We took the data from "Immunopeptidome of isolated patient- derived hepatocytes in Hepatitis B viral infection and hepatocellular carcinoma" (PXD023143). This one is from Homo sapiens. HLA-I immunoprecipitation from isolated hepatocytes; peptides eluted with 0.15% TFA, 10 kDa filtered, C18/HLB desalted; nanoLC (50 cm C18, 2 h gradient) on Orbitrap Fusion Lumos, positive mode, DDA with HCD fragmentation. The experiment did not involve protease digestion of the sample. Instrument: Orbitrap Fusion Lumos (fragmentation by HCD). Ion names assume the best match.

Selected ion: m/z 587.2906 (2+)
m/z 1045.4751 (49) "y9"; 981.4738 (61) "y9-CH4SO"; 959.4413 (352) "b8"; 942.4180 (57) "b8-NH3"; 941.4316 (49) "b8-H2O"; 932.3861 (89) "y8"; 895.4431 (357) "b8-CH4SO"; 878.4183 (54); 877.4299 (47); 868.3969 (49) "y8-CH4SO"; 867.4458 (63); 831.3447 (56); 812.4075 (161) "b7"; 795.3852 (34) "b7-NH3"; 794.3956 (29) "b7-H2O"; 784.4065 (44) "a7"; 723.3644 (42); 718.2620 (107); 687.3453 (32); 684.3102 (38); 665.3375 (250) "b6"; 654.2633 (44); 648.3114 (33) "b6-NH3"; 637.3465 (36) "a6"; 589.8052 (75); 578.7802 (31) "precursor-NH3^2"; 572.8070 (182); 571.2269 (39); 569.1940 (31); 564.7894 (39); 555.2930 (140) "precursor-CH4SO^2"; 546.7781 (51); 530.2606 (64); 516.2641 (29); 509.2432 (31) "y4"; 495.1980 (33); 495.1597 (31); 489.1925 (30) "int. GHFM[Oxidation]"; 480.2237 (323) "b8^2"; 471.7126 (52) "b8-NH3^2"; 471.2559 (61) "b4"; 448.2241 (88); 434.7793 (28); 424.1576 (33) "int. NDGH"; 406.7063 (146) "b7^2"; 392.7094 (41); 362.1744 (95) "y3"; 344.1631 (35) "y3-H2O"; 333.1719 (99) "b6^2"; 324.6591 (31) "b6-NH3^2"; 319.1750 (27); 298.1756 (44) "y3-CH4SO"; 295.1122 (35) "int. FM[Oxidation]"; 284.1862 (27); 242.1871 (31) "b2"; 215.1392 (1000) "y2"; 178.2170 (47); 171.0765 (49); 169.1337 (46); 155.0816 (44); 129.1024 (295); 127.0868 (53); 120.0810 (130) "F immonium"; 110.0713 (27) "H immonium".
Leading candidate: KLNDGHFM[Oxidation]PV [99%]
Chemical formula: C52H80N14O15S
Calculated mass: 1172.5648 Da
Share of listed intensity explained: 69%
Backbone bonds with an ion: 6 of 9
Observed mass: 1172.567 Da
Residues the ladder does not order: N3-D4, G5-H6, P9-V10